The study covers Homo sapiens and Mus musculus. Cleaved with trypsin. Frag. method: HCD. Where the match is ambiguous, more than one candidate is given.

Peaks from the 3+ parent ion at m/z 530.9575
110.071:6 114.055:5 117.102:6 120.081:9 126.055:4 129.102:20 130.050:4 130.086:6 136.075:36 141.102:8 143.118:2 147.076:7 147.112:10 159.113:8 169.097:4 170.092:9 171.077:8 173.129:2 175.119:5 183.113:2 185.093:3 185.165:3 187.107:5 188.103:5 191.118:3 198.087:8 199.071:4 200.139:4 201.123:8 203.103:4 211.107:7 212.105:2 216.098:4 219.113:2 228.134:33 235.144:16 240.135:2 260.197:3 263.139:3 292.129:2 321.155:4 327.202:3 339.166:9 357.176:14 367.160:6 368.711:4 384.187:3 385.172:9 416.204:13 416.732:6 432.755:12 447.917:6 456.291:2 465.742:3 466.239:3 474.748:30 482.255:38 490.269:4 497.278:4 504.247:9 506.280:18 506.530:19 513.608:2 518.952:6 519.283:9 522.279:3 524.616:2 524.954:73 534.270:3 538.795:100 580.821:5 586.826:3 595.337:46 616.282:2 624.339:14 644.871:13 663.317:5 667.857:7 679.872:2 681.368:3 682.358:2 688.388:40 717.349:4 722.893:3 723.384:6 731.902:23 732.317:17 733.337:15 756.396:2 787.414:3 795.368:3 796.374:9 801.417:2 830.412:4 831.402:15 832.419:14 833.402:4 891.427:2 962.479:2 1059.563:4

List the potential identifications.
QSSVIPDREYLRK
Match probability: 0.99

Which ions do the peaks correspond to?
y1-H2O+: 129.102
y1-NH3+: 130.086
immonium Y: 136.075
y1+: 147.112
int. SV-CO: 159.113
int. SV-H2O: 169.097
int. SV: 187.107
a2+: 188.103
b2-H2O+: 198.087
b2-NH3+: 199.071
y3-NH3++: 200.139
b2+: 216.098
b4-H2O+: 384.187
b4-NH3+: 385.172
y6++: 432.755
y7++: 490.269
precursor-H2O+++: 524.954
y8++: 538.795
y9-NH3++: 586.826
y9++: 595.337
y10++: 644.871
y11-NH3++: 679.872
y11++: 688.388
y12-NH3++: 723.384
y12++: 731.902
y8-NH3+: 1059.563

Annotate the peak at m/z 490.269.
You are looking at y7++ at m/z 490.269, which corresponds to the last 7 residues (DREYLRK), charge 2+.

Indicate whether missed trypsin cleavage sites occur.
The enzyme failed to cut after R8 and R12, giving a count of 2.

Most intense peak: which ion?
mz=538.795; ion=y8++; description=the last 8 residues (PDREYLRK), charge 2+